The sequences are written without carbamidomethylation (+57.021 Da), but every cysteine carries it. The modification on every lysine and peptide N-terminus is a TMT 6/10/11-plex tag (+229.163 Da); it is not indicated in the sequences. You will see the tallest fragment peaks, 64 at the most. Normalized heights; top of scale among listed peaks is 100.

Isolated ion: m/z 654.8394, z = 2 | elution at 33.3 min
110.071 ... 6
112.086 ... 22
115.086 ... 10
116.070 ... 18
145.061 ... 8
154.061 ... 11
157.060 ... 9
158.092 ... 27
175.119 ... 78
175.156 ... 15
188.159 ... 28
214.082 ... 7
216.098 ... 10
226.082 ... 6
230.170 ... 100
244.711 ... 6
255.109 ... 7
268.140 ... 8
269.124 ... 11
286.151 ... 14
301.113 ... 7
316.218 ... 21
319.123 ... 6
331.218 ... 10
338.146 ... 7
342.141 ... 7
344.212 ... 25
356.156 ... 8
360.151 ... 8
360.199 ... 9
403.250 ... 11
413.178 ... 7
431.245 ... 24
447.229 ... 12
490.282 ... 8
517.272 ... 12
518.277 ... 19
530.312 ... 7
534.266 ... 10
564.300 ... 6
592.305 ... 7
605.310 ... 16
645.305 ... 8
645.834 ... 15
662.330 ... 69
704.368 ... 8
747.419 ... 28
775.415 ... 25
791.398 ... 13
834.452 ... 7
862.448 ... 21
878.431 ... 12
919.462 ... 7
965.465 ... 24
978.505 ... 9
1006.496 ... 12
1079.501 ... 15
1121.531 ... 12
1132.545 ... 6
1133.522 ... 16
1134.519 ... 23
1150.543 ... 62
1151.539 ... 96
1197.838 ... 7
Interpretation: NSSSGISGSQR
Match confidence: 99%
Not ruled out: none
Molecular formula: C48[13C]4H90N17[15N]O21
Calculated monoisotopic mass: 1307.6632 Da
Precursor error: +0.8 ppm
Intensity explained: 59%
Bonds covered: 10 of 10
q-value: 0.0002
Protein's organism: Homo sapiens
Order taken from the database: none
Explained peaks:
112.09,R-17 immonium
145.06,int SG
158.09,y1-17
175.12,y1
216.10,int SQ
230.17,tag ion
286.15,y2-17
316.22,a1
319.12,int SSSG
344.21,b1
360.15,int SGSQ
403.25,a2
431.25,b2
447.23,y4
490.28,a3
518.28,b3
534.27,y5
605.31,b4
645.31,b5-17
645.83,precursor-18^2+
662.33,b5
704.37,y7
747.42,a6
775.42,b6
791.40,y8
834.45,a7
862.45,b7
878.43,y9
919.46,b8
965.47,y10
978.51,a9
1006.50,b9

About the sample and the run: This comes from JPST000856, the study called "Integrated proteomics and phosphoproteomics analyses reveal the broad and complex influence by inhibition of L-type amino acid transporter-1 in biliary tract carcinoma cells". Derived from Homo sapiens. Conditions of this sample: strain: KKU-213; material: biliary tract cancer cells; extract: whole proteome. The peptides come from proteins digested with trypsin. The peptides were measured on Q Exactive.